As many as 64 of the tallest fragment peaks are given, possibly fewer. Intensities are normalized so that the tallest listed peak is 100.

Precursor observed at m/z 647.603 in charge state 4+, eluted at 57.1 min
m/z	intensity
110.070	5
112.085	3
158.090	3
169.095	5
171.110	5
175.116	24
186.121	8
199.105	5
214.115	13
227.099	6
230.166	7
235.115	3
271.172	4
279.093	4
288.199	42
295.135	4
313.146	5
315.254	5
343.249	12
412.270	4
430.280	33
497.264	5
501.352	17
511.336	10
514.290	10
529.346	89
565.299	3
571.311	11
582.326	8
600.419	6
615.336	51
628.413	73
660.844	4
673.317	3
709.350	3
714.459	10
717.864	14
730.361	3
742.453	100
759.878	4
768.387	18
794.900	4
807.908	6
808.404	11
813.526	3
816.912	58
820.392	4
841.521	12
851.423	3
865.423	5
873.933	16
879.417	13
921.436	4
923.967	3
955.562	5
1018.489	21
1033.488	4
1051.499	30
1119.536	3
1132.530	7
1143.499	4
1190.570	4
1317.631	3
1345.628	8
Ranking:
1. (+229.16)-ISVVNVNPTNIRPHSDTPEIR | 99%
Mods: a TMT 6/10/11-plex tag on the N-terminus
Monoisotopic mass: 2586.4081 Da
Explained intensity: 88%
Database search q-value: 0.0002
Protein match: Traf2 and NCK-interacting protein kinase (Tnik, P83510)
Position in protein: 983-1003
Measured neutral mass: 2586.383 Da
Order not fixed by the main ion series: I11-R12, P13-S15, P18-E19
Fragment assignments:
- 175.116: y_1+ +R
- 288.199: y_2+ +I
- 514.290: y_4+ +PE
- 615.336: y_5+ +T
- 730.361: y_6+ +D
- 1051.499: y_9+ +PHS
- 660.844: y_11++ +IR
- 717.864: y_12++ +N
- 768.387: y_13++ +T
- 816.912: y_14++ +P
- 873.933: y_15++ +N
- 343.249: b_1+ +(+229.16)-I
- 430.280: b_2+ +S
- 529.346: b_3+ +V
- 628.413: b_4+ +V
- 742.453: b_5+ +N
- 841.521: b_6+ +V
- 955.562: b_7+ +N
- 158.090: y_1-NH3+
- 271.172: y_2-NH3+
- 497.264: y_4-NH3+
- 1033.488: y_9-H2O+
- 1190.570: y_10-NH3+
- 709.350: y_12-NH3++
- 759.878: y_13-NH3++
- 807.908: y_14-H2O++
- 808.404: y_14-NH3++
- 865.423: y_15-NH3++
- 412.270: b_2-H2O+
- 511.336: b_3-H2O+
- 315.254: a_1+
- 501.352: a_3+
- 600.419: a_4+
- 714.459: a_5+
- 813.526: a_6+
- 171.110: PT-CO internal
- 186.121: VN-CO internal
- 199.105: PT internal
- 214.115: VN internal
- 227.099: PE internal
- 235.115: PH internal
- 295.135: NPT-H2O internal
- 313.146: NPT internal
- 582.326: PTNIR internal
- 110.070: imm(H)
- 112.085: imm(R-NH3)
- 230.166: whole tag

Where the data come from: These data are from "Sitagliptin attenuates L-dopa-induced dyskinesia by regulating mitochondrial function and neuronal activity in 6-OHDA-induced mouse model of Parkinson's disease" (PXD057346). This sample is of Mus musculus origin. Experimental condition: run type: fraction series; material: striatum; mixed conditions: vehicle + L-dopa and sitagliptin + L-dopa; fraction: fraction 09. Digestion enzyme: trypsin. Instrument: Orbitrap Exploris 240 (fragmentation by HCD).